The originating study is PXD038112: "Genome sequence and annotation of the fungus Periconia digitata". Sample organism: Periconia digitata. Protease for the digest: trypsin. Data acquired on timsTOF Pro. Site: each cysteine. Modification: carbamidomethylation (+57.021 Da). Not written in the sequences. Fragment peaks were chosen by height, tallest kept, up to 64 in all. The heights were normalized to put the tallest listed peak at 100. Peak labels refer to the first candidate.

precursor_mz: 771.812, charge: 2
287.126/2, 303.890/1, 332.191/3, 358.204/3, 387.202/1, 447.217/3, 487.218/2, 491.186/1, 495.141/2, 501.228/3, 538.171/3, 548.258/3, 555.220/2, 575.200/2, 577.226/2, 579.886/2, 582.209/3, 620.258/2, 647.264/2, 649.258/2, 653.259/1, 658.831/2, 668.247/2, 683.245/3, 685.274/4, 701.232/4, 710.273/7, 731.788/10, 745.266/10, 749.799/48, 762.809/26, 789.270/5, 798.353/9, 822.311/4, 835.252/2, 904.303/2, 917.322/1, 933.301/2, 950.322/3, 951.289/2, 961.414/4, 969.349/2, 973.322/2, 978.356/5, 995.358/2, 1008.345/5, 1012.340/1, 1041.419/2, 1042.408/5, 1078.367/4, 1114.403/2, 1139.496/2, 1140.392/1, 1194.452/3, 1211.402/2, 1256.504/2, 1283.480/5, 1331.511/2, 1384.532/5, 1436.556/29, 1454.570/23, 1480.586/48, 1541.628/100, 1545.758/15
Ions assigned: -
Possible peptides: unidentified
Precursor neutral mass: 1541.609 Da